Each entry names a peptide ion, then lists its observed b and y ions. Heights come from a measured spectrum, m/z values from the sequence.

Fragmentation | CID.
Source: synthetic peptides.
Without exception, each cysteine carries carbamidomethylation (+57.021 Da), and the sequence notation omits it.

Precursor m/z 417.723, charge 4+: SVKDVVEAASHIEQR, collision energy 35
840.432 1 [y7]
828.446 3 [b8]
769.395 2 [y6]
757.409 24 [b7]
747.383 1 [b14++]
741.389 1 [y13++]
683.354 2 [b13++]
682.363 6 [y5]
677.341 4 [y12++]
628.366 170 [b6]
618.833 1 [b12++]
570.294 23 [y10++]
562.291 24 [b11++]
545.304 29 [y4]
529.298 342 [b5]
527.618 8 [y14+++]
520.760 999 [y9++]
498.591 3 [b14+++]
493.761 3 [b10++]
456.238 529 [y8++]
451.897 2 [y12+++]
450.245 27 [b9++]
432.220 22 [y3]
430.230 18 [b4]
420.720 12 [y7++]
385.201 137 [y6++]
380.532 111 [y10+++]
379.208 286 [b7++]
375.196 46 [b11+++]
347.509 184 [y9+++]
341.685 444 [y5++]
315.203 335 [b3]
314.687 335 [b6++]
304.495 63 [y8+++]
303.178 33 [y2]
280.816 15 [y7+++]
273.156 4 [y4++]
265.153 12 [b5++]
257.137 5 [y6+++]
228.126 2 [y5+++]
187.108 52 [b2]
175.119 8 [y1]
158.105 2 [b3++]

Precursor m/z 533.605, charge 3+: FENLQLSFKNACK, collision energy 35
1292.663 1 [b11]
1208.646 1 [y10]
1107.583 1 [b9]
1095.562 3 [y9]
979.488 2 [b8]
967.503 7 [y8]
854.419 12 [y7]
832.420 2 [b7]
767.387 7 [y6]
745.388 6 [b6]
726.851 165 [b12++]
726.369 165 [y12++]
661.848 999 [y11++]
646.835 3 [b11++]
632.304 6 [b5]
620.318 8 [y5]
611.317 1 [b10++]
604.826 109 [y10++]
554.295 19 [b9++]
548.284 55 [y9++]
504.245 15 [b4]
492.223 16 [y4]
484.255 43 [y8++]
427.713 38 [y7++]
391.161 21 [b3]
384.197 10 [y6++]
378.181 3 [y3]
310.663 6 [y5++]
307.143 9 [y2]
277.118 129 [b2]
246.615 1 [y4++]
154.075 1 [y2++]

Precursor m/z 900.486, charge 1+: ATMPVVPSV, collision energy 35
829.449 1 [y8]
783.407 42 [b8]
728.401 63 [y7]
696.375 26 [b7]
599.322 999 [b6]
597.361 359 [y6]
500.308 38 [y5]
500.254 38 [b5]
401.239 52 [y4]
401.185 52 [b4]
304.133 3 [b3]
302.171 79 [y3]

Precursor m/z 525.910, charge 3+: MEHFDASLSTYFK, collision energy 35
1282.541 2 [b11]
1178.573 2 [y10]
1031.504 2 [y9]
1018.430 4 [b9]
931.398 40 [b8]
916.477 9 [y8]
845.440 71 [y7]
818.314 220 [b7]
758.408 153 [y6]
731.282 132 [b6]
722.841 63 [y12++]
715.308 15 [b12++]
660.245 75 [b5]
658.320 60 [y11++]
645.324 999 [y5]
641.774 24 [b11++]
560.242 19 [b10++]
558.292 235 [y4]
545.218 21 [b4]
509.719 178 [b9++]
466.203 378 [b8++]
457.245 485 [y3]
423.224 69 [y7++]
409.661 229 [b7++]
398.149 40 [b3]
379.708 130 [y6++]
366.145 56 [b6++]
330.626 31 [b5++]
323.166 159 [y5++]
294.181 39 [y2]
279.650 32 [y4++]
273.112 2 [b4++]
261.090 26 [b2]
229.126 60 [y3++]
199.578 17 [b3++]
147.594 1 [y2++]
147.113 1 [y1]

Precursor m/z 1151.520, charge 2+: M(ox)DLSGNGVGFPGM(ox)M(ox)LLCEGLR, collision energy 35
1957.816 41 [b18]
1926.887 21 [y18]
1839.855 37 [y17]
1828.774 8 [b17]
1782.834 17 [y16]
1668.791 129 [y15]
1668.743 129 [b16]
1611.769 32 [y14]
1555.659 17 [b15]
1512.701 473 [y13]
1455.679 165 [y12]
1442.575 26 [b14]
1308.611 999 [y11]
1295.539 38 [b13]
1211.558 21 [y10]
1091.483 74 [b11]
1078.003 82 [y20++]
1020.489 103 [y19++]
1007.501 100 [y8]
994.430 157 [b10]
963.947 68 [y18++]
920.431 32 [y17++]
891.920 33 [y16++]
860.466 83 [y7]
847.361 20 [b9]
834.899 2 [y15++]
806.388 31 [y14++]
790.340 49 [b8]
756.854 74 [y13++]
747.382 100 [y6]
728.343 12 [y12++]
691.272 49 [b7]
654.809 19 [y11++]
634.298 137 [y5]
634.250 137 [b6]
606.283 11 [y10++]
520.207 7 [b5]
474.267 30 [y4]
463.186 16 [b4]
376.154 9 [b3]
345.224 24 [y3]

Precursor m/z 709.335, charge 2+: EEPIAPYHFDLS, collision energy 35
1312.621 2 [b11]
1288.621 1 [y11]
1199.537 23 [b10]
1159.578 124 [y10]
1084.510 5 [b9]
1062.526 13 [y9]
949.441 242 [y8]
937.441 7 [b8]
878.404 525 [y7]
800.383 4 [b7]
781.352 8 [y6]
656.814 174 [b11++]
644.814 4 [y11++]
637.319 3 [b6]
618.288 21 [y5]
600.272 21 [b10++]
580.293 999 [y10++]
540.266 106 [b5]
531.766 1 [y9++]
481.229 7 [y4]
475.224 3 [y8++]
469.229 21 [b4]
469.224 21 [b8++]
439.706 1 [y7++]
391.179 1 [y6++]
356.145 7 [b3]
334.161 2 [y3]
259.092 24 [b2]
219.134 10 [y2]

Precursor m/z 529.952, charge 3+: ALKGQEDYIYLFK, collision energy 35
1294.668 1 [b11]
1275.626 1 [y10]
1181.584 5 [b10]
1090.546 2 [y8]
1018.520 14 [b9]
961.503 43 [y7]
905.436 141 [b8]
846.476 202 [y6]
758.906 51 [y12++]
742.373 148 [b7]
721.372 53 [b12++]
702.364 999 [y11++]
683.413 340 [y5]
647.838 69 [b11++]
638.316 43 [y10++]
627.346 41 [b6]
591.295 56 [b10++]
570.329 536 [y4]
509.764 598 [b9++]
498.303 109 [b5]
481.255 78 [y7++]
453.222 211 [b8++]
423.742 183 [y6++]
407.265 110 [y3]
371.690 193 [b7++]
370.245 37 [b4]
342.210 75 [y5++]
314.177 39 [b6++]
313.223 22 [b3]
294.181 57 [y2]
285.668 44 [y4++]
204.136 14 [y3++]
185.128 79 [b2]
157.115 37 [b3++]

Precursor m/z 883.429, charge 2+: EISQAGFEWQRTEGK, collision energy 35
1619.745 67 [b14]
1562.723 294 [b13]
1523.724 67 [y13]
1436.692 24 [y12]
1433.681 79 [b12]
1332.633 106 [b11]
1308.633 316 [y11]
1237.596 547 [y10]
1180.575 188 [y9]
1176.532 63 [b10]
1048.473 32 [b9]
1033.506 299 [y8]
904.464 513 [y7]
862.394 80 [b8]
818.908 196 [y14++]
810.376 81 [b14++]
781.865 12 [b13++]
762.365 999 [y13++]
733.352 34 [b7]
718.849 323 [y12++]
718.384 323 [y6]
717.344 21 [b12++]
666.820 16 [b11++]
654.820 84 [y11++]
619.302 58 [y10++]
590.326 234 [y5]
586.283 22 [b6]
529.262 38 [b5]
517.257 3 [y8++]
458.225 17 [b4]
452.735 7 [y7++]
434.225 71 [y4]
333.177 32 [y3]
330.166 8 [b3]

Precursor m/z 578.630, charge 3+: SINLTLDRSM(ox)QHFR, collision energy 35
1000.542 6 [b9]
913.510 165 [b8]
821.372 13 [y6]
780.385 127 [b13++]
767.383 999 [y12++]
757.409 45 [b7]
734.340 29 [y5]
710.362 292 [y11++]
653.820 278 [y10++]
642.382 95 [b6]
638.322 13 [b11++]
603.296 67 [y9++]
587.305 8 [y4]
546.754 368 [y8++]
529.298 154 [b5]
489.240 84 [y7++]
459.246 99 [y3]
457.259 130 [b8++]
428.250 58 [b4]
411.190 20 [y6++]
322.187 44 [y2]
315.166 84 [b3]
294.156 20 [y4++]
230.127 28 [y3++]
201.123 70 [b2]
175.119 32 [y1]

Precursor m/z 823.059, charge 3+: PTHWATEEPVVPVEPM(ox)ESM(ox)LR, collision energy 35
1572.769 18 [b14]
1443.727 16 [b13]
1418.702 2 [y12]
1344.658 1 [b12]
1319.633 17 [y11]
1247.605 391 [b11]
1220.565 382 [y10]
1185.559 1 [y20++]
1148.537 92 [b10]
1147.029 15 [b20++]
1135.035 1 [y19++]
1123.512 20 [y9]
1090.487 12 [b19++]
1049.469 10 [b9]
1024.444 78 [y8]
1016.970 2 [b18++]
973.466 10 [y17++]
973.454 10 [b17++]
952.416 93 [b8]
908.932 3 [b16++]
895.401 221 [y7]
835.415 2 [b15++]
798.348 10 [y6]
786.888 199 [b14++]
758.381 60 [y13++]
722.367 59 [b13++]
709.855 7 [y12++]
694.331 12 [b6]
672.833 35 [b12++]
660.320 141 [y11++]
651.313 15 [y5]
624.306 212 [b11++]
610.786 999 [y10++]
593.283 16 [b5]
574.772 213 [b10++]
562.260 4 [y9++]
525.238 75 [b9++]
522.270 20 [y4]
522.246 20 [b4]
512.726 11 [y8++]
476.712 10 [b8++]
448.204 86 [y7++]
435.238 7 [y3]
412.190 4 [b7++]
399.678 5 [y6++]
336.167 6 [b3]
326.160 42 [y5++]
297.145 3 [b5++]
288.203 4 [y2]

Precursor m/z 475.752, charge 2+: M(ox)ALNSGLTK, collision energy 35
804.392 103 [b8]
803.462 138 [y8]
732.425 933 [y7]
703.344 40 [b7]
619.341 999 [y6]
590.260 10 [b6]
533.239 27 [b5]
505.298 239 [y5]
446.207 93 [b4]
418.266 105 [y4]
366.716 32 [y7++]
361.245 24 [y3]
332.164 385 [b3]
310.174 1 [y6++]
253.153 1 [y5++]
248.160 119 [y2]
219.080 398 [b2]
147.113 19 [y1]

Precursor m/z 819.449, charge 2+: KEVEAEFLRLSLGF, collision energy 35
1509.795 345 [y13]
1472.811 15 [b13]
1415.789 33 [b12]
1380.752 516 [y12]
1302.705 113 [b11]
1281.684 432 [y11]
1215.673 204 [b10]
1152.641 679 [y10]
1102.589 282 [b9]
1081.604 576 [y9]
952.561 626 [y8]
946.488 275 [b8]
833.404 94 [b7]
805.493 387 [y7]
755.401 14 [y13++]
736.909 584 [b13++]
708.398 999 [b12++]
692.409 517 [y6]
690.880 86 [y12++]
686.336 248 [b6]
651.856 365 [b11++]
641.346 21 [y11++]
608.340 142 [b10++]
557.293 104 [b5]
551.798 112 [b9++]
541.306 16 [y9++]
536.308 69 [y5]
486.256 95 [b4]
476.784 3 [y8++]
423.224 53 [y4]
417.206 27 [b7++]
403.250 1 [y7++]
357.213 77 [b3]
336.192 33 [y3]
258.145 58 [b2]

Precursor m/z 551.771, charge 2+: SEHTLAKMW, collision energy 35
1015.503 2 [y8]
898.445 374 [b8]
886.460 37 [y7]
767.405 140 [b7]
749.401 211 [y6]
648.354 187 [y5]
639.310 152 [b6]
568.273 60 [b5]
535.270 999 [y4]
508.255 83 [y8++]
464.233 158 [y3]
455.188 156 [b4]
449.726 451 [b8++]
443.734 731 [y7++]
384.206 59 [b7++]
375.204 14 [y6++]
354.141 81 [b3]
336.138 220 [y2]
320.158 14 [b6++]
268.138 9 [y4++]
228.098 29 [b4++]
217.082 33 [b2]
205.097 392 [y1]

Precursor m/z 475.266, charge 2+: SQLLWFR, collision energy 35
862.493 1 [y6]
775.414 38 [b6]
734.435 999 [y5]
628.345 111 [b5]
621.351 594 [y4]
508.267 538 [y3]
442.266 283 [b4]
431.750 14 [y6++]
367.721 13 [y5++]
329.182 366 [b3]
322.187 174 [y2]
311.179 9 [y4++]
216.098 496 [b2]
175.119 27 [y1]